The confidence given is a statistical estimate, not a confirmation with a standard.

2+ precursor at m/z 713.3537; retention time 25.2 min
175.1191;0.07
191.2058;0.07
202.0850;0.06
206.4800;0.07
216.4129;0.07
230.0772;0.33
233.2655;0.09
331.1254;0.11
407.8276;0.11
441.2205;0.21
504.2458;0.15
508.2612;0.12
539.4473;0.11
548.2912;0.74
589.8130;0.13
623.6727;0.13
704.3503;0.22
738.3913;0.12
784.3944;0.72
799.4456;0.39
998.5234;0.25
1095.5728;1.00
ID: DNTPTITEIHER 99%
Formula: C59H96N18O23
Monoisotopic mass: 1424.6896 Da
Error: +2.3 ppm
Intensity explained: 73%
Bond coverage: 6 of 11
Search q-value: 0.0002
Protein match: Polyprotein, putative (T18F15.5, Q94LA8)
Observed mass: 1424.693 Da
Stretches of unproven order: D1-N2, T5-I6, T7-I9, H10-E11
Peak labels: y1 +R 175.12, y3 +HE 441.22, y6 +TEI 784.39, y8 +TI 998.52, y9 +P 1095.57, y9^2 548.29, b2 +DN 230.08, b3 +T 331.13, y10-H2O^2 589.81, a2 202.09, p-H2O^2 704.35

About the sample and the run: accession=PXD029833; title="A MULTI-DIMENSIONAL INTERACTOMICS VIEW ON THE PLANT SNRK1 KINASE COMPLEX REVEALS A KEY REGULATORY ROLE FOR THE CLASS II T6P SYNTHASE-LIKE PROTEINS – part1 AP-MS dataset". This sample is of Arabidopsis thaliana origin. enzyme=trypsin.